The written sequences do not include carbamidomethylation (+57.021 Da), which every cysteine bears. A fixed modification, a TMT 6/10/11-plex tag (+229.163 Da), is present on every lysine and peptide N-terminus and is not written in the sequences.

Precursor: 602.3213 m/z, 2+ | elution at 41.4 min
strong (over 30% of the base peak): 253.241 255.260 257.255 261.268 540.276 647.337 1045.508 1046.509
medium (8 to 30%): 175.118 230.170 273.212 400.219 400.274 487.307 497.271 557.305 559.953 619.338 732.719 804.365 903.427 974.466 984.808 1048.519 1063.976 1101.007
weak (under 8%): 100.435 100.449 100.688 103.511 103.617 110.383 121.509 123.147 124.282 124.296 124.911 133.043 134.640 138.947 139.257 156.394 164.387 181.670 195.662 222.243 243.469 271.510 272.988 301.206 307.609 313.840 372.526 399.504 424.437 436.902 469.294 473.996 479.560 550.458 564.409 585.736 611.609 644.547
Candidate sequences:
#1 AVSCPPTSR, probability 98%
Formula: C47[13C]4H87N14[15N]O16S
Error: -0.0 ppm
Matched intensity: 25%
Backbone bonds with an ion: 5 of 8
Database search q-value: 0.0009
Order not shown by the fragments: P5-S8
Peaks accounted for: 647.34 -> b4, 540.28 -> y5-NH3, 230.17 -> cleaved tag, 557.31 -> y5, 487.31 -> b3, 804.37 -> y7, 175.12 -> y1, 903.43 -> y8, 619.34 -> a4, 273.21 -> a1, 400.27 -> b2, 469.29 -> b3-H2O, 301.21 -> b1, 133.04 -> C(cam) immonium

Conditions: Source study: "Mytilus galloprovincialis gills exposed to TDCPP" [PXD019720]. The sample analysed here came from Mytilus galloprovincialis. Sample conditions: run type: fraction series; material: gills; mixed conditions: control, solvent control (acetone) and TDCPP 10 µg/L at 7 and 28 days; extract: high pH reversed-phase peptide fraction; fraction: fraction 5. The protein sample was treated with trypsin for digestion. Measurements were performed with LTQ Orbitrap Elite as the instrument.